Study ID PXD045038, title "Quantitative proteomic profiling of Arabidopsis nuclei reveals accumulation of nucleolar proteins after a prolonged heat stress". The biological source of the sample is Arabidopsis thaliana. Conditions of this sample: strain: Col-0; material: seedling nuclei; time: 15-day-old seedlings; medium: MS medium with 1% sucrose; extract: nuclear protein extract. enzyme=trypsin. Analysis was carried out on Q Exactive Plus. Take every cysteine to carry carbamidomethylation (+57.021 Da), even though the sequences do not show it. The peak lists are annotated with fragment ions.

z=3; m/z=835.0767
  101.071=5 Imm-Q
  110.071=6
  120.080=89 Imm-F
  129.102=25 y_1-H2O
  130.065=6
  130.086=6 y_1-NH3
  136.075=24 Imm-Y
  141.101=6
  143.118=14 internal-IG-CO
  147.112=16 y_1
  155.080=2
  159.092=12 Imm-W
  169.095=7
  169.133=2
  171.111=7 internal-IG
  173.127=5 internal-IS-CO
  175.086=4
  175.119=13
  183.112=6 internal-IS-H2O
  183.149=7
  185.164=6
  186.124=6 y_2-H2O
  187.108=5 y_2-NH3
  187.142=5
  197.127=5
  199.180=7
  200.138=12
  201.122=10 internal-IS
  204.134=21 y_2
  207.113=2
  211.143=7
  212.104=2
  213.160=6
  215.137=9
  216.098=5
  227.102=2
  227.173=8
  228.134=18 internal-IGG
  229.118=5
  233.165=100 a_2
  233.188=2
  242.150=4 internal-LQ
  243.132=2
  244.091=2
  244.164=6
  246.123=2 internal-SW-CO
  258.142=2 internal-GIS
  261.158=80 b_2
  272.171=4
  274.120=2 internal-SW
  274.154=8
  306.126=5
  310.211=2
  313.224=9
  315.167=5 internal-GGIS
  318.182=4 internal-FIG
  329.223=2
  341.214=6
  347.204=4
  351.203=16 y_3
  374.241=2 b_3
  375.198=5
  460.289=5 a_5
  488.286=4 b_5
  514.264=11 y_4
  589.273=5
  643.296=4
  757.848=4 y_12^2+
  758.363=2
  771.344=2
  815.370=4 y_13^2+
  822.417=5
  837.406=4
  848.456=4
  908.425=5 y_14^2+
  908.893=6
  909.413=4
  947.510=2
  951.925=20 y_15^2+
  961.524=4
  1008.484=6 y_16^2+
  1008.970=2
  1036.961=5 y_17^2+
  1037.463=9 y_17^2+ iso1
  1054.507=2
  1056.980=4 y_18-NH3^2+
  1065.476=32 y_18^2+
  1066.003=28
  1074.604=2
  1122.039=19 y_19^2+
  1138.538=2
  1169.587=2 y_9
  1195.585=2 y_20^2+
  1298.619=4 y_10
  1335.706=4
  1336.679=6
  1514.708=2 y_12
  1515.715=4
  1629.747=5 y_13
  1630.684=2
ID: LFIGGISWDTDEERLQEYFGK, firm, 99%
Chemical formula: C115H167N27O36
Mass error: +0.6 ppm
Bonds covered: 15 of 20
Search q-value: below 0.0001
Residues the ladder does not order: T10-D11, E13-E17